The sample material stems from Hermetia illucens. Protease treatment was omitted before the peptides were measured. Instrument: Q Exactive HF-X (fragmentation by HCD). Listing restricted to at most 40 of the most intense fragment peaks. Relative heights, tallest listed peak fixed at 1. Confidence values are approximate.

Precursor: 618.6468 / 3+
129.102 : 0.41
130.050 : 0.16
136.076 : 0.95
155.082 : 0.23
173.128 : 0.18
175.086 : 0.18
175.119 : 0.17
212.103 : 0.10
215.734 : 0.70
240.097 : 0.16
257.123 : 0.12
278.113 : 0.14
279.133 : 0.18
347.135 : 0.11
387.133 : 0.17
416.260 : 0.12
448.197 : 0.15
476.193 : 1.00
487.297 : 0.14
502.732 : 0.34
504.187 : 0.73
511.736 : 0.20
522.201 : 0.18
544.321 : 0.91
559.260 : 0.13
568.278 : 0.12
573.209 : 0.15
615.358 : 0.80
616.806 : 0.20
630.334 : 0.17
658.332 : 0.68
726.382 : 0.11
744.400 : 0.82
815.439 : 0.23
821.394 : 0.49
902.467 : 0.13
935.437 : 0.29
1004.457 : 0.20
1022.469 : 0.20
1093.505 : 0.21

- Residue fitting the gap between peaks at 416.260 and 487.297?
  The gap equals 71.037 and corresponds to alanine (A), which has a residue mass of 71.037.

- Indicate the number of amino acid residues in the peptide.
  16 residues long.

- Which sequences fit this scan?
  QYRQVYNSAEAGAQIR (prob. 0.99)

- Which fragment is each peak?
  imm Y 136.08
y1 175.12
GAQ internal 257.12
YN internal 278.11
y3 416.26
y4 487.30
b8-NH3(2+) 511.74
y5 544.32
b4-NH3 559.26
y6 615.36
b5-NH3 658.33
y7 744.40
y8 815.44
b6-NH3 821.39
y9 902.47
b7-NH3 935.44
b8-NH3 1022.47
b9-NH3 1093.51

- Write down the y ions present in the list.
  y1, y3, y4, y5, y6, y7, y8 and y9.

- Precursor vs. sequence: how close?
  A theoretical m/z of 618.6466 puts the error at +0.3 ppm.